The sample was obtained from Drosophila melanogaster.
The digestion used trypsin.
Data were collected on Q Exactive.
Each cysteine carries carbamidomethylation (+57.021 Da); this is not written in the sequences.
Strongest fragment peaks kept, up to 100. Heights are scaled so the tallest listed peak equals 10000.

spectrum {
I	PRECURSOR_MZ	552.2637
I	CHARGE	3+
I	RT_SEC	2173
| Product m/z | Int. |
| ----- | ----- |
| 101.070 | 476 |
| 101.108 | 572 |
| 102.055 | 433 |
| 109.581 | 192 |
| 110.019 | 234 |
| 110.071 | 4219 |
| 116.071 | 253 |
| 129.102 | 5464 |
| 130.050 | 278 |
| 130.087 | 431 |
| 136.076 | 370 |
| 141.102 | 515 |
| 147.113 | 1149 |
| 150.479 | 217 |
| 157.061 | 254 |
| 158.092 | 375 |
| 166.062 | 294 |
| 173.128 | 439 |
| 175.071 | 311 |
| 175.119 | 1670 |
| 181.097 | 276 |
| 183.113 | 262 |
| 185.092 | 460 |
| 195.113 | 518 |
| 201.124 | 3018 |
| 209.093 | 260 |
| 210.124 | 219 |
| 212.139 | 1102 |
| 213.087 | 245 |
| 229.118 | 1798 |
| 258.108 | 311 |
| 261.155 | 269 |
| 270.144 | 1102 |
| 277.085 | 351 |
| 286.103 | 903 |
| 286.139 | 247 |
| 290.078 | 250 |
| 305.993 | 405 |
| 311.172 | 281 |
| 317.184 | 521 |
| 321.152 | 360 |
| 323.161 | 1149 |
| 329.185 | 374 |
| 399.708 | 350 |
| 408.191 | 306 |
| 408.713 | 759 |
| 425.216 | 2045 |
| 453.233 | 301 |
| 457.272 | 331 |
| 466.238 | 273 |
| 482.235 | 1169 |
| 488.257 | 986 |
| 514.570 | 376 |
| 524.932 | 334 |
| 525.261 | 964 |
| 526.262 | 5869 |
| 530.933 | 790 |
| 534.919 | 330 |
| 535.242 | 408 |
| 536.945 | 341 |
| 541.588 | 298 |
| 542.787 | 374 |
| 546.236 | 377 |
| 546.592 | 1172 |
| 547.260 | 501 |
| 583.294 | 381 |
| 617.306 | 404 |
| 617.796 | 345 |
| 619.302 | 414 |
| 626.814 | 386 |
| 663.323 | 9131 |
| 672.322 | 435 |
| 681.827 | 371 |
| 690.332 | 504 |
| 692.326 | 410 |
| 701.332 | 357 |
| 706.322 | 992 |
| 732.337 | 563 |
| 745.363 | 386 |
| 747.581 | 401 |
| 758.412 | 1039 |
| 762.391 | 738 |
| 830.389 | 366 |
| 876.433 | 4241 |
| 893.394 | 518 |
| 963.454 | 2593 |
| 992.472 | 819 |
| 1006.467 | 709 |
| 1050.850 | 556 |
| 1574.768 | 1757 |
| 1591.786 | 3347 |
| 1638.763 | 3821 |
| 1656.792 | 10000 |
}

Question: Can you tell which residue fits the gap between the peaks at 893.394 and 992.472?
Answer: Taking the difference yields 99.078, in agreement with valine (V), residue mass 99.068.

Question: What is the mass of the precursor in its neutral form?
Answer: 1653.769 Da, i.e. (m/z − 1.00728) × 3.

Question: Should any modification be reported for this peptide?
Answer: Yes, specifically oxidation on M2.

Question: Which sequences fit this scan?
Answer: KM(+15.99)ESSLSNVHTSYR, almost certain, 99%

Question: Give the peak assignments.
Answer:
ion	m/z
a1+	101.108
immonium E	102.055
immonium H	110.071
immonium Y	136.076
int(SS-H2O)	157.061
y1-NH3+	158.092
int(SL-CO)	173.128
int(SS)	175.071
y1+	175.119
int(SL-H2O)	183.113
int(SL)	201.124
b2-CH4SO+	212.139
int(M(+15.99)E)	277.085
y2-NH3+	321.152
y5-H2O++	323.161
y3-NH3+	408.191
y3+	425.216
y8++	482.235
y4+	526.262
precursor-CH4SO+++	530.933
precursor-NH3+++	546.592
y11-NH3++	617.306
y5+	663.323
y12-NH3++	681.827
y12++	690.332
b6+	692.326
b13-NH3++	732.337
y6-NH3+	745.363
y6+	762.391
y7+	876.433
b8+	893.394
y8+	963.454
b9+	992.472

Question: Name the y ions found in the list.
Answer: y1, y3, y4, y5, y6, y7, y8 and y12.

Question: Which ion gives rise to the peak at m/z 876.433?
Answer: The peak at m/z 876.433 is the ion y7+, which here means the last 7 residues (NVHTSYR), charge 1+.

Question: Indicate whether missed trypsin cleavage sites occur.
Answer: 1 missed: after K1.